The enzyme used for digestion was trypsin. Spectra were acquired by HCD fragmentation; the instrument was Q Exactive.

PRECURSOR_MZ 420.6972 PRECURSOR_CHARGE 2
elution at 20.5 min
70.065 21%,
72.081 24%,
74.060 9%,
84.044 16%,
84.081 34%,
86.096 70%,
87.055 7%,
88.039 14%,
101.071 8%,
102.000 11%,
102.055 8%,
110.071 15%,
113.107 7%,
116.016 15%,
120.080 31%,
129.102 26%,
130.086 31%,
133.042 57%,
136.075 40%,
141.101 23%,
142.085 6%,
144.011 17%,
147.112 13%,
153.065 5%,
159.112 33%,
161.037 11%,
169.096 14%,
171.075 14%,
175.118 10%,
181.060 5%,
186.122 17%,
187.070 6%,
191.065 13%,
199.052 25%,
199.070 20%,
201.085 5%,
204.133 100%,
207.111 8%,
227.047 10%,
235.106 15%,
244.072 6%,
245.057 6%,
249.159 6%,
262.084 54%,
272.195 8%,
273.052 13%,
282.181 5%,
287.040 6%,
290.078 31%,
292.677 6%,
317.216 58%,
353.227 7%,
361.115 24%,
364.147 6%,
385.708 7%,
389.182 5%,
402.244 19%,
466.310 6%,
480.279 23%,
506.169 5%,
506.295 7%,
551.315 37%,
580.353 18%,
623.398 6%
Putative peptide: C[+57.0215]EFSGLK [70%]; alternatively another sequence or form [30%]
Neutral mass: 839.380 Da
Marked peaks: 84.044 = imm E-H2O | 84.081 = imm K-NH3 | 86.096 = imm L/I | 102.055 = imm E | 120.080 = imm F | 129.102 = y1-H2O | 130.086 = y1-NH3 | 133.042 = a1 | 147.112 = y1 | 262.084 = a2 | 290.078 = b2 | 317.216 = y3 | 506.169 = b4-H2O | 551.315 = y5